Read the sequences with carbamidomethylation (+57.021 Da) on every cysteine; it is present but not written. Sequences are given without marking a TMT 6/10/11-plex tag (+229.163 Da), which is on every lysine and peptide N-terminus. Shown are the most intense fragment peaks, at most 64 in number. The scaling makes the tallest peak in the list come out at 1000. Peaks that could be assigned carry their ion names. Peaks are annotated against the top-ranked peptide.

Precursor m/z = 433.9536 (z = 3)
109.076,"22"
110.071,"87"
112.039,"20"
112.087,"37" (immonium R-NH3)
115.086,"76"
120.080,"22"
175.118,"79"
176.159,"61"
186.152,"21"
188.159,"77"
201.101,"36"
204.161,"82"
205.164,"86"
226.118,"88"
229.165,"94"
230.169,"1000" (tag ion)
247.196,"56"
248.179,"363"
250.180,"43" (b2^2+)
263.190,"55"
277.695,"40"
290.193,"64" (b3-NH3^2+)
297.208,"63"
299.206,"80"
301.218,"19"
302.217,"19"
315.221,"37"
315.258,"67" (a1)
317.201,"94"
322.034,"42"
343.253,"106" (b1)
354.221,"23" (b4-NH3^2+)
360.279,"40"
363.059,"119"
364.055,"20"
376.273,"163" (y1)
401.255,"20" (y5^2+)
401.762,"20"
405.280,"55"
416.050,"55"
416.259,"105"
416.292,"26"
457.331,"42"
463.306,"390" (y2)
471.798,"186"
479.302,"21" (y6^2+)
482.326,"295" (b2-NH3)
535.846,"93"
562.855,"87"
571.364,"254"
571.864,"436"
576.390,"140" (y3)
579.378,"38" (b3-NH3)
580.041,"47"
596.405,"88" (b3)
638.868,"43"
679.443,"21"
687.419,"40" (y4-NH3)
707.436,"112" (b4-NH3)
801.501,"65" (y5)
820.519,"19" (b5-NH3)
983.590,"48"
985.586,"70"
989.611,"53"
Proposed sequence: IRPQLSK, probability 99%
Elemental formula: C53[13C]8H108N14[15N]2O14
Share of listed intensity explained: 44%
Taxon: Mus musculus
Measured neutral mass: 1298.839 Da

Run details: Sample: Mus musculus. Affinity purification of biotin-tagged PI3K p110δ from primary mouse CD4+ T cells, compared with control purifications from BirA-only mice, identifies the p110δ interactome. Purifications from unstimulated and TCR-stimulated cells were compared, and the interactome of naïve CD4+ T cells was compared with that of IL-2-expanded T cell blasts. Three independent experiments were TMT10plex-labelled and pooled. Recorded for this sample: material: CD4+ T cell blasts; extract: streptavidin affinity purification; mixed: p110δ-AviTag vs control pull-down, unstimulated vs TCR-stimulated. Digestion of the proteins employed trypsin. Fragment spectra were generated by HCD and measured on Q Exactive Plus.